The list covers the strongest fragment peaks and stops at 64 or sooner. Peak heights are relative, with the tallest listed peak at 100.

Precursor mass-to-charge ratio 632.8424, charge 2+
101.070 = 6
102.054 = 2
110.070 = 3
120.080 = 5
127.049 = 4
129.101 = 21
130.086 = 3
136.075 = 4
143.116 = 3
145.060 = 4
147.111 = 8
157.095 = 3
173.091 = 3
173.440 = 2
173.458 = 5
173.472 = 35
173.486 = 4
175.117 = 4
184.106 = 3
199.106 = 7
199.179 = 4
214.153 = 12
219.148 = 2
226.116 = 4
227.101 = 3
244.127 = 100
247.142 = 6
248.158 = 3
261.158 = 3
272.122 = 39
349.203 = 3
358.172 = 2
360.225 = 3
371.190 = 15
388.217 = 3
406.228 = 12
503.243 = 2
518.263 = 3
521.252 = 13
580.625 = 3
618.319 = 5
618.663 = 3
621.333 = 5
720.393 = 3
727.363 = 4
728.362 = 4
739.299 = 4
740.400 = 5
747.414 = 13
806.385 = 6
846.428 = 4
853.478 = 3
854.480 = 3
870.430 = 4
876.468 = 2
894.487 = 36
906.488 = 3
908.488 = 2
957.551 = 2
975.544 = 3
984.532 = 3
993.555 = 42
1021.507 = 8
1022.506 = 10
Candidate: (cam)-DVVFLIDGTTK
ID confidence: toss-up
Competing matches: D(cam)VVFLIDGTTK - long shot
Precursor neutral mass: 1263.670 Da
Assigned peaks, assuming the first: 120.080 (Imm-F) | 129.101 (y1-H2O) | 130.086 (y1-NH3) | 145.060 (a1) | 147.111 (y1) | 219.148 (internal VF-CO) | 244.127 (a2) | 247.142 (internal VF) | 248.158 (y2) | 261.158 (internal FL) | 272.122 (b2) | 349.203 (y3) | 360.225 (internal VFL) | 371.190 (b3) | 388.217 (y4-H2O) | 406.228 (y4) | 503.243 (y5-H2O) | 518.263 (b4) | 521.252 (y5) | 747.414 (y7) | 876.468 (y8-H2O) | 894.487 (y8) | 975.544 (y9-H2O) | 993.555 (y9)

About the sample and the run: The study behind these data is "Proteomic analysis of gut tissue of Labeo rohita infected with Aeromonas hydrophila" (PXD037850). The sample was obtained from Labeo rohita. SDS lysis, FASP trypsin digestion, C18 tip cleanup; 1 ug peptides on Easy-nLC 1200 with Orbitrap Fusion, 120 min gradient, DDA, label-free quantification. Experimental condition: material: intestine tissue; treatment: vehicle (PBS injection); time: 48 hours post infection. Protease used: trypsin. Fragmentation was carried out by HCD, with Orbitrap Fusion as the instrument.